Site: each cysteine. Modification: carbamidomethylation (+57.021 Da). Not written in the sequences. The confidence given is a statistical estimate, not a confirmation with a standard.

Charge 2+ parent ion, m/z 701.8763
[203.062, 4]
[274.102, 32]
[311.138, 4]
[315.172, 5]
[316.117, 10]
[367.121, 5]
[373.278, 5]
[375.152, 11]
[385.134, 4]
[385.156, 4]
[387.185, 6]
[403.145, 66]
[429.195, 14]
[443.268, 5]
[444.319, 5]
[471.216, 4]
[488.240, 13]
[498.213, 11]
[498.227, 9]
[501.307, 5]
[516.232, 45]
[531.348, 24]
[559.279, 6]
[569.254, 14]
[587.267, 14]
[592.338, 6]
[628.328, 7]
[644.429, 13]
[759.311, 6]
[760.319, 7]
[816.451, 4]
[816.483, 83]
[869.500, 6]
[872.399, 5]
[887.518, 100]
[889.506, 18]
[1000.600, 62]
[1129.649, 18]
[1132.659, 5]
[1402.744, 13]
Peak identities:
b2: 203.062
b3: 274.102
y3: 373.278
a4: 375.152
b4-H2O: 385.134
b4: 403.145
DAEL internal: 429.195
y4: 444.319
b5-H2O: 498.213
b5: 516.232
y5: 531.348
b6-H2O: 569.254
b6: 587.267
y12-NH3^2: 592.338
y6: 644.429
b8: 759.311
y8: 816.483
y9-H2O: 869.500
b9: 872.399
y9: 887.518
y10: 1000.600
y11: 1129.649
prec: 1402.744
Top hit: SDAELADGLSALIK
P(correct): 98%
Also possible: none close
Elemental formula: C60H103N15O23; Theoretical neutral mass: 1401.7351 Da; Bond coverage: 9 of 13; Source protein: Methyl-accepting chemotaxis protein (CCNA_02402, A0A0H3CAJ9); Position in protein: 135-148; Neutral mass: 1401.738 Da; Residues whose order the peaks leave open: S1-D2, D7-G8, L12-K14

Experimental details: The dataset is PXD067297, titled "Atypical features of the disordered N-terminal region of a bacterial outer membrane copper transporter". Species of origin: Caulobacter vibrioides NA1000. The sample: strain: NA1000; medium: PYE. Digested with trypsin. Analysis was carried out on timsTOF Pro.